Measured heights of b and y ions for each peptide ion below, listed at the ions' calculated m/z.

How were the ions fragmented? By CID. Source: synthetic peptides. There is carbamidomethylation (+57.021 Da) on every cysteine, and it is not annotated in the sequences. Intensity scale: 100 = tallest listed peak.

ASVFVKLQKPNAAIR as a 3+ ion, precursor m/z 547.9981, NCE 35
159.076 1 b2
175.119 2 y1
180.124 1 y3²⁺
258.145 3 b3
272.664 1 y5²⁺
288.203 1 y2
321.190 12 y6²⁺
359.240 3 y3
373.234 1 b7²⁺
385.238 10 y7²⁺
405.213 4 b4
430.277 4 y4
437.263 1 b8²⁺
449.267 4 y8²⁺
501.311 1 b9²⁺
504.282 4 b5
544.320 1 y5
549.837 1 b10²⁺
569.856 32 y10²⁺
606.859 1 b11²⁺
619.391 30 y11²⁺
632.377 1 b6
641.373 52 y6
642.377 19 b12²⁺
677.896 1 b13²⁺
692.925 100 y12²⁺
734.438 3 b14²⁺
742.459 36 y13²⁺
745.461 9 b7
769.468 6 y7
785.975 6 y14²⁺
873.519 6 b8
897.526 3 y8
1001.614 4 b9
1010.611 3 y9
1098.667 1 b10
1138.705 1 y10
1212.710 1 b11
1237.774 1 y11

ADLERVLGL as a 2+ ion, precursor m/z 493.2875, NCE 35
187.071 3 b2
189.123 41 y2
279.192 1 y5²⁺
300.155 4 b3
302.207 15 y3
342.687 1 b6²⁺
399.229 9 b7²⁺
400.255 38 y7²⁺
401.276 5 y4
427.740 15 b8²⁺
429.198 5 b4
457.769 2 y8²⁺
557.377 11 y5
585.299 5 b5
684.367 27 b6
686.420 16 y6
797.452 100 b7
799.504 13 y7
854.473 16 b8
914.531 1 y8

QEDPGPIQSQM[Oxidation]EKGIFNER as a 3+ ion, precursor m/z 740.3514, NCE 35
258.108 3 b2
283.140 1 y4²⁺
304.162 1 y2
368.193 1 y6²⁺
373.135 4 b3
418.204 2 y3
432.240 4 y7²⁺
470.188 1 b4
496.762 1 y8²⁺
527.210 1 b5
565.273 9 y4
570.279 4 y9²⁺
634.309 5 y10²⁺
677.825 30 y11²⁺
678.357 30 y5
735.378 10 y6
737.346 1 b7
741.854 1 y12²⁺
771.349 1 b14²⁺
827.891 1 b15²⁺
846.922 27 y14²⁺
863.473 1 y7
865.405 1 b8
875.433 9 y15²⁺
901.425 1 b16²⁺
923.959 100 y16²⁺
952.437 1 b9
958.446 1 b17²⁺
981.473 28 y17²⁺
992.516 1 y8
1022.968 1 b18²⁺
1045.994 1 y18²⁺
1080.496 1 b10
1139.551 1 y9
1227.531 1 b11
1267.610 1 y10
1354.642 1 y11
1356.574 1 b12

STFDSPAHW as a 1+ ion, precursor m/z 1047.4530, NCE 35
336.155 1 b3
342.156 19 y2
413.193 4 y3
451.182 1 b4
510.246 37 y4
538.214 3 b5
597.278 43 y5
635.267 2 b6
706.304 4 b7
712.305 9 y6
843.363 100 b8
859.373 10 y7
960.421 2 y8

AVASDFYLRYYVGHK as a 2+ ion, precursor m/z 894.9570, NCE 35
284.172 5 y2
329.182 1 b4
341.193 17 y3
440.262 16 y4
444.209 4 b5
512.267 2 b9²⁺
518.290 2 y8²⁺
591.277 3 b6
593.798 3 b10²⁺
603.325 10 y5
673.356 100 y10²⁺
675.330 4 b11²⁺
724.864 3 b12²⁺
730.870 6 y11²⁺
753.375 3 b13²⁺
754.341 5 b7
766.388 19 y6
774.386 20 y12²⁺
809.904 40 y13²⁺
821.904 41 b14²⁺
859.438 10 y14²⁺
867.425 7 b8
922.489 23 y7
1023.526 27 b9
1035.573 23 y8
1186.589 16 b10
1198.637 15 y9
1345.705 14 y10
1349.652 45 b11
1448.721 89 b12
1460.732 5 y11
1505.742 70 b13
1547.764 4 y12
1618.801 4 y13
1642.801 13 b14

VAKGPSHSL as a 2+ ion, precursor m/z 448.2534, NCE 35
132.102 1 y1
171.113 14 b2
178.618 1 b4²⁺
219.134 16 y2
222.116 1 y4²⁺
227.145 1 b5²⁺
270.642 1 y5²⁺
270.661 1 b6²⁺
299.153 10 y6²⁺
299.208 10 b3
339.190 18 b7²⁺
356.193 17 y3
356.229 17 b4
363.201 100 y7²⁺
382.706 53 b8²⁺
398.719 46 y8²⁺
443.225 1 y4
453.282 1 b5
540.278 20 y5
540.314 20 b6
597.299 85 y6
677.373 21 b7
725.394 39 y7
764.405 1 b8
796.431 10 y8

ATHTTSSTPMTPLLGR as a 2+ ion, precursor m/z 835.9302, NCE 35
310.151 4 b3
345.224 2 y3
394.183 1 b8²⁺
411.199 8 b4
458.309 1 y4
493.279 4 y9²⁺
508.229 2 b10²⁺
512.246 7 b5
536.795 3 y10²⁺
555.361 65 y5
558.753 2 b11²⁺
580.311 1 y11²⁺
599.278 12 b6
607.280 2 b12²⁺
656.409 11 y6
663.822 1 b13²⁺
681.358 3 y13²⁺
686.310 14 b7
720.364 3 b14²⁺
748.874 1 b15²⁺
749.888 45 y14²⁺
787.358 42 b8
787.449 42 y7
800.412 14 y15²⁺
884.411 100 b9
884.502 100 y8
985.550 28 y9
1015.451 6 b10
1072.582 29 y10
1116.499 22 b11
1159.614 31 y11
1213.552 1 b12
1260.662 29 y12
1326.636 2 b13
1361.709 21 y13
1439.720 7 b14
1496.741 5 b15
1498.768 1 y14

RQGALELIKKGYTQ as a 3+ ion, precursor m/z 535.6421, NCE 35
147.076 1 y1
207.116 1 b4²⁺
248.124 6 y2
263.658 1 b5²⁺
285.167 1 b2
298.656 1 y5²⁺
328.180 2 b6²⁺
342.188 1 b3
362.703 4 y6²⁺
384.722 8 b7²⁺
411.187 1 y3
413.226 9 b4
419.245 10 y7²⁺
441.264 2 b8²⁺
468.209 1 y4
475.787 36 y8²⁺
526.310 14 b5
540.308 1 y9²⁺
569.359 6 b10²⁺
596.304 15 y5
597.870 7 b11²⁺
632.369 1 y11²⁺
655.352 61 b6
660.880 2 y12²⁺
679.401 16 b12²⁺
724.399 36 y6
729.925 100 b13²⁺
768.436 34 b7
837.483 14 y7
881.520 24 b8
950.567 4 y8
1009.615 4 b9
1079.609 1 y9
1137.710 1 b10
1192.694 1 y10
1320.752 1 y12

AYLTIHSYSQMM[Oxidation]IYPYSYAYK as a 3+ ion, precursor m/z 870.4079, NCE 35
310.176 3 y2
316.158 1 y5²⁺
348.192 1 b3
350.195 1 b6²⁺
381.213 3 y3
446.216 9 y7²⁺
449.239 1 b4
475.243 1 b8²⁺
518.759 3 b9²⁺
527.748 14 y8²⁺
544.277 8 y4
562.324 2 b5
582.788 12 b10²⁺
631.309 9 y5
648.308 12 b11²⁺
657.807 12 y10²⁺
699.382 8 b6
721.826 72 b12²⁺
723.328 27 y11²⁺
778.368 93 b13²⁺
786.414 8 b7
787.357 6 y12²⁺
794.372 21 y6
830.873 14 y13²⁺
859.899 51 b14²⁺
891.425 100 y7
908.426 11 b15²⁺
912.405 3 y14²⁺
949.478 12 b8
955.921 5 y15²⁺
989.958 5 b16²⁺
1024.450 7 y16²⁺
1033.474 12 b17²⁺
1036.510 8 b9
1054.488 79 y8
1131.516 10 y18²⁺
1150.524 7 b19²⁺
1164.568 14 b10
1167.572 25 y9
1188.058 8 y19²⁺
1269.590 1 y20²⁺
1295.609 7 b11
1314.608 9 y10
1442.644 2 b12
1445.648 2 y11
1555.728 6 b13
1718.792 3 b14

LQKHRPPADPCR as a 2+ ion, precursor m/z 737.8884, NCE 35
242.150 25 b2
335.150 2 y2
358.163 20 y6²⁺
370.245 6 b3
406.690 6 y7²⁺
432.202 4 y3
464.777 10 b8²⁺
484.740 26 y8²⁺
507.304 28 b4
522.291 24 b9²⁺
547.229 7 y4
553.270 15 y9²⁺
617.317 100 y10²⁺
663.405 34 b5
715.319 44 y6
760.458 12 b6
812.372 32 y7
857.510 20 b7
928.548 16 b8
968.473 16 y8
1043.574 7 b9
1105.532 12 y9
1140.627 3 b10
1233.627 60 y10
1300.658 17 b11

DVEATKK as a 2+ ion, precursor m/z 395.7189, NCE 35
147.113 7 y1
215.103 14 b2
224.150 1 y4²⁺
275.208 2 y2
288.671 2 y5²⁺
322.666 1 b6²⁺
338.205 100 y6²⁺
344.145 10 b3
376.255 13 y3
415.182 4 b4
447.293 31 y4
516.230 6 b5
576.335 54 y5
644.325 2 b6
675.404 1 y6

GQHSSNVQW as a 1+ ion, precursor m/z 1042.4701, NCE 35
323.146 2 b3
410.178 10 b4
497.210 2 b5
546.267 1 y4
611.253 15 b6
633.299 1 y5
710.322 98 b7
720.331 4 y6
838.380 100 b8
857.390 58 y7

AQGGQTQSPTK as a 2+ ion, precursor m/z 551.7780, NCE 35
200.103 8 b2
257.124 1 b3
314.146 4 b4
345.213 11 y3
395.209 2 y7²⁺
423.719 5 y8²⁺
432.245 10 y4
452.230 2 y9²⁺
516.259 11 y10²⁺
543.252 100 b6
560.304 14 y5
661.352 7 y6
671.311 4 b7
758.343 8 b8
789.410 11 y7
903.453 50 y9
956.443 1 b10